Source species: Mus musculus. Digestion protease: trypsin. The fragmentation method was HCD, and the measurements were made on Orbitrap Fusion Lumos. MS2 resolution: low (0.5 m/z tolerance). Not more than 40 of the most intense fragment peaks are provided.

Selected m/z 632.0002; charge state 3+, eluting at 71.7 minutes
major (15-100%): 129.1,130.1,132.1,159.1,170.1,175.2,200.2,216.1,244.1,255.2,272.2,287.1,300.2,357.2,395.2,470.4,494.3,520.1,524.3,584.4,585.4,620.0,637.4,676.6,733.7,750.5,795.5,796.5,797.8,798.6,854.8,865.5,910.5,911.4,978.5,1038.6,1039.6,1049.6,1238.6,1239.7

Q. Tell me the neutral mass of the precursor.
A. 1892.979 Da, obtained as 3 × (m/z − 1.00728).

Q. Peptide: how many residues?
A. Its length is 16 residues.

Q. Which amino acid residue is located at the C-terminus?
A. R (arginine).

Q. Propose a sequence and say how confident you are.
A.
  WLENISLKDGPFVYGR - secure, 99%

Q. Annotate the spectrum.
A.
159.1 imm(W)
175.2 y1
272.2 a2
300.2 b2
395.2 y3
494.3 y4
520.1 y9^2+
620.0 y11^2+
676.6 y12^2+
733.7 y13^2+
750.5 b13^2+
795.5 y7
797.8 y14^2+
854.8 y15^2+
910.5 y8
1038.6 y9
1238.6 y11

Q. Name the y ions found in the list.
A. y1, y3, y4, y7, y8, y9, y11, y12, y13, y14 and y15.

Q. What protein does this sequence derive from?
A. Dimethyladenosine transferase 1, mitochondrial (Tfb1m, Q8JZM0), residues 154 to 169.